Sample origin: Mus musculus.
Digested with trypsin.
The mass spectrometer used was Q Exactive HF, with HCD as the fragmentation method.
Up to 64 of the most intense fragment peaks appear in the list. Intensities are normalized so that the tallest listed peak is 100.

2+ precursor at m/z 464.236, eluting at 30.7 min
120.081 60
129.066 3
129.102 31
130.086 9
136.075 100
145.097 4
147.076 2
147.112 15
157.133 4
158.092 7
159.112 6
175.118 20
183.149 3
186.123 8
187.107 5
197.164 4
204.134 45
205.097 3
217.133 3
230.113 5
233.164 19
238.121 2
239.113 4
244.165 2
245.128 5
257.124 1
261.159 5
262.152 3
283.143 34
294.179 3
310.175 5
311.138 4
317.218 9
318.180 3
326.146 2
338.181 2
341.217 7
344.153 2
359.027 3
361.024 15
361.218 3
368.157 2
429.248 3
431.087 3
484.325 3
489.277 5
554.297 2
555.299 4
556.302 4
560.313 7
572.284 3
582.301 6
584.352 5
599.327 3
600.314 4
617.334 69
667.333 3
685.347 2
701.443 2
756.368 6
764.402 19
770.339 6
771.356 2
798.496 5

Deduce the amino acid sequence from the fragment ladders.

The precursor has m/z 464.236 and charge 2+, which gives a neutral mass of 926.457 Da.

y ladder from the C-terminus, baseline water + proton = 19.018:
y1 175.118: +156.100 = R
y3 361.218: +186.100 = possibly S + V (order not shown)
y4 489.277: +128.059 = Q
y5 560.313: +71.036 = A
y6 617.334: +57.021 = G
y7 764.402: +147.068 = F
MH+ exceeds the last y ion by 163.06, corresponding to Y

We read the b series from the N-terminus, starting from a proton (1.007):
b2 311.138: +310.131 = possibly F + Y (order not shown)
b3 368.157: +57.019 = G

Combined: YFGAQ<gap 186.100>R. These steps give only the mass of each gap.

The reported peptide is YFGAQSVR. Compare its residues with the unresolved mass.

- SV: calculated 186.100, observed 186.100
The peptide's calculated mass is 926.461 Da.

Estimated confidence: confident
Matched peaks: 175.118: y1 +R, 361.218: y3 +SV, 489.277: y4 +Q, 560.313: y5 +A, 617.334: y6 +G, 764.402: y7 +F, 311.138: b2 +YF, 368.157: b3 +G, 158.092: y1-NH3, 599.327: y6-H2O, 600.314: y6-NH3, 283.143: a2, 129.066: int GA, 159.112: int SV-CO, 187.107: int SV, 205.097: int FG, 257.124: int GAQ, 344.153: int GAQS, 120.081: imm. F, 136.075: imm. Y